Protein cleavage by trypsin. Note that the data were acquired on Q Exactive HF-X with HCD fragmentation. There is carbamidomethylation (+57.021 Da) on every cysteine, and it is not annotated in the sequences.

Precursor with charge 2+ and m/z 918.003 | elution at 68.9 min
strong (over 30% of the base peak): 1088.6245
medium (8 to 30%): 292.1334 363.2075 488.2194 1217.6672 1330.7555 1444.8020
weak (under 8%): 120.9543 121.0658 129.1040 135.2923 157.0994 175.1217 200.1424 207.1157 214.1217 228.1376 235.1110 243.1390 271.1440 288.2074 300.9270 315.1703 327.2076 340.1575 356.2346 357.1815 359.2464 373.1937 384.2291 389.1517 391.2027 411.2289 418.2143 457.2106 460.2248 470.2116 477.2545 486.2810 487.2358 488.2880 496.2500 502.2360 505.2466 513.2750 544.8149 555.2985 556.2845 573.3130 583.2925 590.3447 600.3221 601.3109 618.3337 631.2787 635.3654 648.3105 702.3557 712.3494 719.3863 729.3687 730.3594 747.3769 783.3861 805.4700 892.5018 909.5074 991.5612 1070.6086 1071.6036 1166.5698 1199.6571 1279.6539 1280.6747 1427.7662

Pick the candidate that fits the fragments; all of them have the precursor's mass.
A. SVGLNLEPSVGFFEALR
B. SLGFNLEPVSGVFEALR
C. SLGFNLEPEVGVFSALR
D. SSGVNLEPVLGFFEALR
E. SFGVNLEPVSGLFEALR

Final answer: E, SFGVNLEPVSGLFEALR. Ion matches (b and y): 5 for A, 4 for B, 3 for C, 4 for D and 17 for E.

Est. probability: 99%
Annotation: 129.1040 (internal-GV-CO), 157.0994 (internal-GV), 175.1217 (y1), 200.1424 (internal-NL-CO), 207.1157 (a2), 214.1217 (internal-VN), 228.1376 (internal-NL), 235.1110 (b2), 243.1390 (internal-LE), 271.1440 (internal-GVN), 288.2074 (y2), 292.1334 (b3), 327.2076 (internal-VNL), 357.1815 (internal-NLE), 359.2464 (y3), 363.2075 (a4), 373.1937 (b4-H2O), 384.2291 (internal-GVNL), 391.2027 (b4), 418.2143 (internal-FGVN), 477.2545 (a5), 487.2358 (b5-H2O), 488.2194 (b5-NH3), 488.2880 (y4), 505.2466 (b5), 544.8149 (y10++), 600.3221 (b6-H2O), 601.3109 (b6-NH3), 618.3337 (b6), 635.3654 (y5), 719.3863 (a7), 729.3687 (b7-H2O), 747.3769 (b7), 805.4700 (y7), 892.5018 (y8), 1070.6086 (y10-H2O), 1071.6036 (y10-NH3), 1088.6245 (y10), 1199.6571 (y11-H2O), 1217.6672 (y11), 1330.7555 (y12), 1427.7662 (y13-NH3), 1444.8020 (y13)